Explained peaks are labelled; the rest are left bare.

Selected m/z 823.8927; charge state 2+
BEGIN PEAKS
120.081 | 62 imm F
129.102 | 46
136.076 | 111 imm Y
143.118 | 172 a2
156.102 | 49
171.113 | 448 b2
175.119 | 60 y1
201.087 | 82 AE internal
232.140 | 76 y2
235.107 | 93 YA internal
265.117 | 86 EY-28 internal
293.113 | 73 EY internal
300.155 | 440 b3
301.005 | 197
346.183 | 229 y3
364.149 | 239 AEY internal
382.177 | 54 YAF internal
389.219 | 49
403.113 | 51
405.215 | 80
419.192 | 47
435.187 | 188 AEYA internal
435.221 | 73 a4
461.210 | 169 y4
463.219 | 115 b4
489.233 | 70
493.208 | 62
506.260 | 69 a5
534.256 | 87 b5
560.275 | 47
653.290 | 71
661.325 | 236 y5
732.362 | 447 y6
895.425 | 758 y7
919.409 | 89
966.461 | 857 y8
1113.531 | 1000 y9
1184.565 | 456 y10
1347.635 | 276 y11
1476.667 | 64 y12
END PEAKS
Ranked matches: {"VAEYAFAYAK(lac)DNGR": "probable, 90%"}
Mods: lactylation on K10 | Chemical formula: C74H107N19O24 | From protein: Isocitrate dehydrogenase [NAD] subunit, mitochondrial (LOC113206934, A0A6J1SCV0) | Location: 209-222 | Stretches of unproven order: V1-A2

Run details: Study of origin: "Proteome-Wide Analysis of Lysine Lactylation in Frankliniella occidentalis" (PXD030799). Sample species: Frankliniella sp. BIOUG14947-G11. The sample: material: whole insect; extract: anti-lactyllysine immunoaffinity enrichment. The sample was digested using trypsin. MS instrument: Q Exactive HF | fragmentation: HCD.